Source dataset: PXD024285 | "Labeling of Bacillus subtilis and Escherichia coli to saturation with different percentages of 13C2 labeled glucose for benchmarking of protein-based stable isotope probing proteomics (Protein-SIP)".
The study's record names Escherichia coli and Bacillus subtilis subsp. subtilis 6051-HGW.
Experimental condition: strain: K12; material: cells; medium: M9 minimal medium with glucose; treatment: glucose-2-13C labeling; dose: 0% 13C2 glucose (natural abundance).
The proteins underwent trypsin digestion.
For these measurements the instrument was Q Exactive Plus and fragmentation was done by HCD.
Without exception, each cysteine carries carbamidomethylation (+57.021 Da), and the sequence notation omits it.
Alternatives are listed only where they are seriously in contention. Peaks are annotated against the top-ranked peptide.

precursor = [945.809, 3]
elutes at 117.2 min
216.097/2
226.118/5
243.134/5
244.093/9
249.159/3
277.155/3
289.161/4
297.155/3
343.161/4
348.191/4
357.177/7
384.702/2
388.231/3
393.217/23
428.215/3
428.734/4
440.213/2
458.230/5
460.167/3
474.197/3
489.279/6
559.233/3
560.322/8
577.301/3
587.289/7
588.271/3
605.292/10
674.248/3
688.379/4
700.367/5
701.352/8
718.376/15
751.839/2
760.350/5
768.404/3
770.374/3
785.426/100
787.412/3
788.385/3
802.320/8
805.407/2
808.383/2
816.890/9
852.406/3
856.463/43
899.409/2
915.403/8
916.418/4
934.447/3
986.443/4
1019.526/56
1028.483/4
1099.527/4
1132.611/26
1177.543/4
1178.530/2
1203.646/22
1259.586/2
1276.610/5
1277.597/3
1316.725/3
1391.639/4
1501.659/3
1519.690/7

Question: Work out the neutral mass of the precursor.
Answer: 2834.405 Da, calculated as (m/z − 1.00728) × 3.

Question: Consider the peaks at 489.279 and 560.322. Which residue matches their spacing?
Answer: For a gap of 71.043, the match is alanine (A), with residue mass 71.037.

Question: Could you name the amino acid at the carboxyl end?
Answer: Arginine, i.e. R.

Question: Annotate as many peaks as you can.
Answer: y2 = 289.161, y3 = 388.231, y4 = 489.279, y5 = 560.322, y6 = 688.379, y7 = 785.426, y7 2+ = 393.217, y8 = 856.463, y8 2+ = 428.734, y9 = 1019.526, y10 = 1132.611, y11 = 1203.646, y12 = 1316.725, b2 = 243.134, b3 = 357.177, b4 = 458.230, b5 = 605.292, b6 = 718.376, b7 = 805.407, b8 = 934.447, b10 = 1177.543, b11 = 1276.610, b12 = 1391.639, b13 = 1519.690, y7-NH3 = 768.404, y7-NH3 2+ = 384.702, b4-H2O = 440.213, b5-H2O = 587.289, b5-NH3 = 588.271, b6-H2O = 700.367, b6-NH3 = 701.352, b7-NH3 = 788.385, b11-NH3 = 1259.586, a5 = 577.301, NT internal = 216.097, PQ internal = 226.118, EN internal = 244.093, LY-CO internal = 249.159, LY internal = 277.155, APQ internal = 297.155, DQV internal = 343.161, FLS internal = 348.191, DQLA internal = 428.215, SEDQ internal = 460.167

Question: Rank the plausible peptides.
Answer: IENTFLSEDQVDQLALYAPQATVNR
Certainty: 0.99
Alternative assignments: none

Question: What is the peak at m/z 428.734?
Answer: m/z 428.734 is assigned as y8 2+, that is, the last 8 residues (APQATVNR), charge 2+.